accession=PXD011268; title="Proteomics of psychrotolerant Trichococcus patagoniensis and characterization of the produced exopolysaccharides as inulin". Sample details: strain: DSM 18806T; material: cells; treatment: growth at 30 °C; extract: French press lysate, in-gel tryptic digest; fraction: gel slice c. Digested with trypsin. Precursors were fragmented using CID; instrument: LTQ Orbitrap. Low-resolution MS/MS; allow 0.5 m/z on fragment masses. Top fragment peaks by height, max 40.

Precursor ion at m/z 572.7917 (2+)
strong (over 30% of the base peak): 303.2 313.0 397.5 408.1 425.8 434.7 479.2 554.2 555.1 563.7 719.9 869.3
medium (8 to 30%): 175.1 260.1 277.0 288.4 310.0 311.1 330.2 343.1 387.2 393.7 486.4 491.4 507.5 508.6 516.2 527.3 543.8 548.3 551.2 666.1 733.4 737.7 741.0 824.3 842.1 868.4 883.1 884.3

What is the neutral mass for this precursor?
Neutral mass: 1143.569 Da; formula: (m/z − 1.00728) × 2.

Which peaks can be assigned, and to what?
m/z 175.1: y1
m/z 277.0: b2
m/z 303.2: y2
m/z 408.1: b3
m/z 434.7: y7^2
m/z 479.2: b4
m/z 516.2: y8^2
m/z 548.3: y4-17
m/z 563.7: precursor-18^2
m/z 824.3: b7-18
m/z 868.4: y7

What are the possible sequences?
#1 IYMATFDKR, 90%

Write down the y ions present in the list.
y1, y2, y7 and y8.

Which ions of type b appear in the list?
b2, b3 and b4.